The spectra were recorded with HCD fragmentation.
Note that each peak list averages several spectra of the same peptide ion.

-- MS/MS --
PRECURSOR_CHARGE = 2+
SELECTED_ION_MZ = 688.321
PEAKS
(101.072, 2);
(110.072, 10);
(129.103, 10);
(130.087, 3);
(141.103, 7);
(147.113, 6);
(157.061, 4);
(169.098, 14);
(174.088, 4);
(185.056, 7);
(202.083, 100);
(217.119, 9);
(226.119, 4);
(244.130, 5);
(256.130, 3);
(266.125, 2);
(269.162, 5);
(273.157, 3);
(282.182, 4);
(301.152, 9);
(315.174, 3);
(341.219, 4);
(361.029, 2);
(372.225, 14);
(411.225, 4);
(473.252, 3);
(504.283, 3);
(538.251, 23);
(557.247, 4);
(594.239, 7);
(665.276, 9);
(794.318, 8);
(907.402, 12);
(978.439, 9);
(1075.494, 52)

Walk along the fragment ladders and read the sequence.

Converting the precursor at m/z 688.321 (2+) to neutral mass gives 1374.627 Da.

y series, C-terminal residue first, counted from water plus a proton (19.018):
y1 147.113: +128.095 = K
y3 372.225: +225.112 = perhaps P + Q (order unknown)
y4 594.239: +222.014 = C(+119.00)
y5 665.276: +71.037 = A
y6 794.318: +129.042 = E
y7 907.402: +113.084 = L/I
y8 978.439: +71.037 = A
y9 1075.494: +97.055 = P
From the final y ion to the whole peptide (MH+): 300.14 = perhaps H + Y, or N + W (order unknown)

b series, read from the N-terminus, starting from a proton (1.007):
b2 202.083: +201.076 = perhaps N + S (order unknown)
b3 301.152: +99.069 = V

Sequence with mass gaps: {201.076}VPALEAC[Cysteinyl]{225.112}K. L is written for L/I.

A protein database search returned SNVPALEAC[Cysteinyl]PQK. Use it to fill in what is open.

Gap 201.076 -> SN (201.075)
Gap 225.112 -> PQ (225.111)
The peptide's calculated mass is 1374.627 Da.

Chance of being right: 99%
Peaks accounted for: [(101.072, "imm(Q)"), (129.103, "y1-18"), (130.087, "y1-17"), (141.103, "int. PA-28"), (147.113, "y1"), (169.098, "int. PA"), (174.088, "a2"), (185.056, "b2-17"), (202.083, "b2"), (226.119, "int. PQ"), (273.157, "a3"), (282.182, "int. PAL"), (301.152, "b3"), (372.225, "y3"), (411.225, "int. PALE"), (538.251, "y9^2"), (594.239, "y4"), (665.276, "y5"), (794.318, "y6"), (907.402, "y7"), (978.439, "y8"), (1075.494, "y9")]